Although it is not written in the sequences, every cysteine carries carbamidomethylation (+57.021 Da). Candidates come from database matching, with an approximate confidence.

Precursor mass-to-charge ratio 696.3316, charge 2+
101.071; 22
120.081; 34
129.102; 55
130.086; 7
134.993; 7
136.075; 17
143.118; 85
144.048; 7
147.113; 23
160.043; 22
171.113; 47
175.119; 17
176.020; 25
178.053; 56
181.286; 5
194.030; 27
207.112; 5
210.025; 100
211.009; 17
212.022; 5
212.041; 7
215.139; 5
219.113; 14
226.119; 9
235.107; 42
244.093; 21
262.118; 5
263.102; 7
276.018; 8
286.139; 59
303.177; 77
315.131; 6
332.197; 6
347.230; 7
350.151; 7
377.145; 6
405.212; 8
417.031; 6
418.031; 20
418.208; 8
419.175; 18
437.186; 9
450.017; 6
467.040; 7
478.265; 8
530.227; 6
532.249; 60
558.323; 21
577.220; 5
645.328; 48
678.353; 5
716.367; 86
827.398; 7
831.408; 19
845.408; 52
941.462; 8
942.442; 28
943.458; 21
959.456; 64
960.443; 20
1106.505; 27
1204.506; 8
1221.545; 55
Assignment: AVDFNEAINDQR, probability 0.99
Elemental formula: C58H90N18O22; Calculated monoisotopic mass: 1390.6477 Da; Error: +0.7 ppm; Matched intensity: 58%; Backbone bonds with an ion: 10 of 11; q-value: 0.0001; Residues the ladder does not order: A1-V2
Peak assignments: {"101.071": "Imm-Q", "120.081": "Imm-F", "143.118": "a2", "171.113": "b2", "175.119": "y1", "235.107": "internal DF-CO", "244.093": "internal NE", "262.118": "internal FN", "263.102": "internal DF", "286.139": "b3", "303.177": "y2", "315.131": "internal NEA", "377.145": "internal DFN", "418.208": "y3", "530.227": "b5-NH3", "532.249": "y4", "645.328": "y5", "716.367": "y6", "827.398": "y7-H2O", "845.408": "y7", "942.442": "y8-NH3", "959.456": "y8", "1106.505": "y9", "1204.506": "y10-NH3", "1221.545": "y10"}

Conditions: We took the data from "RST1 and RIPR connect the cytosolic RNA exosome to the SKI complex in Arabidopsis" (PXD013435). This sample is of Arabidopsis thaliana origin. Co-immunoprecipitation proteomics in Arabidopsis flower buds to identify partners of the cytosolic RNA exosome. GFP-tagged RST1, RIPR, RRP41, RRP45B/CER7 and RRP45A were used as baits, compared with control IPs (wild type or free GFP with anti-GFP antibodies, and anti-HA IPs). Conditions of this sample: strain: Col-0; material: flower buds. Enzyme used for proteolysis: trypsin. Data were collected on Q Exactive.